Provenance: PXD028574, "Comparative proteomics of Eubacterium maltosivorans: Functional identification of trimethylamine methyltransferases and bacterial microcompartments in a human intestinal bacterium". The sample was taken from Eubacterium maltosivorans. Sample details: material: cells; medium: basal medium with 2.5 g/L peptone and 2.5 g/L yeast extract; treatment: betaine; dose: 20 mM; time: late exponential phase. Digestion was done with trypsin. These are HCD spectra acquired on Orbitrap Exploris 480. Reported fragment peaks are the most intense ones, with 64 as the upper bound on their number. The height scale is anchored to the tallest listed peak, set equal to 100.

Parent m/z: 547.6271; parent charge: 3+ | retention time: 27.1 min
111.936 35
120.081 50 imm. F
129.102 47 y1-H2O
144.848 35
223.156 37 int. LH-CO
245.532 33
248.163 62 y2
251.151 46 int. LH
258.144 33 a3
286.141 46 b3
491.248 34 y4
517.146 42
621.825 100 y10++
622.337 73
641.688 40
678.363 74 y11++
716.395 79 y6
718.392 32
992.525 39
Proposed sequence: DGILHLEFPKNETK
Posterior probability: 0.90
Alternatives: none
Modifications: none
Chemical formula: C74H117N19O23
Monoisotopic mass: 1639.8570 Da
Share of listed intensity explained: 65%
Bond coverage: 5 of 13
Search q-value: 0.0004
Protein match: Hsp20/alpha crystallin family protein (CPZ25_011040, A0A4P9CAI0)
Protein's organism: Eubacterium maltosivorans
Precursor neutral mass: 1639.859 Da